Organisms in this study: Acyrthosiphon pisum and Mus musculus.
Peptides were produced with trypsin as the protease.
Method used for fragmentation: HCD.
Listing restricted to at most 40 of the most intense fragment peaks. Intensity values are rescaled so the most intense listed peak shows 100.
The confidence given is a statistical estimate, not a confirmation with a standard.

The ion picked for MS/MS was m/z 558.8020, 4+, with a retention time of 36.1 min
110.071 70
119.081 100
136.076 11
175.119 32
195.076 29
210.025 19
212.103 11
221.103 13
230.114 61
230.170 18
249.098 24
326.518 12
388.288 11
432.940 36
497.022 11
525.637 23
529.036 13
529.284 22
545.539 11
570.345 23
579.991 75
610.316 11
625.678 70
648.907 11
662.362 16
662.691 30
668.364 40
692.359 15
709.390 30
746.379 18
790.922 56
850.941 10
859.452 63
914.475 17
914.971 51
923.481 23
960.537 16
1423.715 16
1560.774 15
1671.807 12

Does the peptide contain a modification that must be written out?
Yes - a TMTpro tag on K8, carbamidomethylation on C9 and a TMTpro tag on K11.

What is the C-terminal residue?
Arginine, written R.

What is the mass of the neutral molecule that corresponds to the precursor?
(m/z − 1.00728) × 4 = 2231.179 Da.

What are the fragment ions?
y8+++ at 579.991 | y9+++ at 625.678 | imm(H) at 110.071 | b2 at 230.114 | y10+++ at 668.364 | y5+++ at 432.940 | y1 at 175.119 | y7+++ at 525.637 | imm(Y) at 136.076 | y5++ at 648.907 | b2-H2O at 212.103

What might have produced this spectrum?
TQQHYYDK[+304.2071]C[+57.0215]PK[+304.2071]R, probability 0.99

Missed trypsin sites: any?
Count: 2. Location: after K8 and K11.

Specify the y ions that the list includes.
y1, y5, y7, y8, y9 and y10.

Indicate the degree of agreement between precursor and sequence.
The deviation from the calculated m/z of 558.8014 is +1.0 ppm.